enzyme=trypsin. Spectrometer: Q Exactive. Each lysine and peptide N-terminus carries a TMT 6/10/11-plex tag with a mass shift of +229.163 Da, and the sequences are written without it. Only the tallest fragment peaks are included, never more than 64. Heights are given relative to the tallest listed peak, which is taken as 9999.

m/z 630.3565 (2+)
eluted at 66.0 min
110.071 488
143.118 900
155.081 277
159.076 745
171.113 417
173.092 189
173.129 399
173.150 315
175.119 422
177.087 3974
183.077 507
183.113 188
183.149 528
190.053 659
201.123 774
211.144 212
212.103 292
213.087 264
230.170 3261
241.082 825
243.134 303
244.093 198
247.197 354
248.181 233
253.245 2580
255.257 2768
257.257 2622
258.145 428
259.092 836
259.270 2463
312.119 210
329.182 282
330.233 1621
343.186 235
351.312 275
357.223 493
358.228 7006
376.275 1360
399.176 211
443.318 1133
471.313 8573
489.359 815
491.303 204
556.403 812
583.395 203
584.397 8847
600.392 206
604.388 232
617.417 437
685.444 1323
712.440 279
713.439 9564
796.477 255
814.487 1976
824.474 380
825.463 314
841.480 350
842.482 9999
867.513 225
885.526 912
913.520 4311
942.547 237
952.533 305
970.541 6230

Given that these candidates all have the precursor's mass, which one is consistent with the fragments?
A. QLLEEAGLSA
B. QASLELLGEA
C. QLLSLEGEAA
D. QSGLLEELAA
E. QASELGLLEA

Option A. How many b and y ions does each candidate match? 8 for A, 1 for B, 3 for C, 1 for D and 1 for E.

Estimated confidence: 0.99
Fragment ions:
143.118: internal GL-CO
159.076: y2-H2O+
171.113: internal GL
173.129: internal LS-CO
177.087: y2+
183.113: internal LS-H2O
201.123: internal LS
230.170: intact tag
241.082: internal EE-H2O
243.134: internal LE
258.145: internal GLS
259.092: internal EE
329.182: y4-H2O+
330.233: a1+
358.228: b1+
443.318: a2+
471.313: b2+
556.403: a3+
584.397: b3+
685.444: a4+
713.439: b4+
814.487: a5+
824.474: b5-H2O+
825.463: b5-NH3+
842.482: b5+
885.526: a6+
913.520: b6+
942.547: a7+
952.533: b7-H2O+
970.541: b7+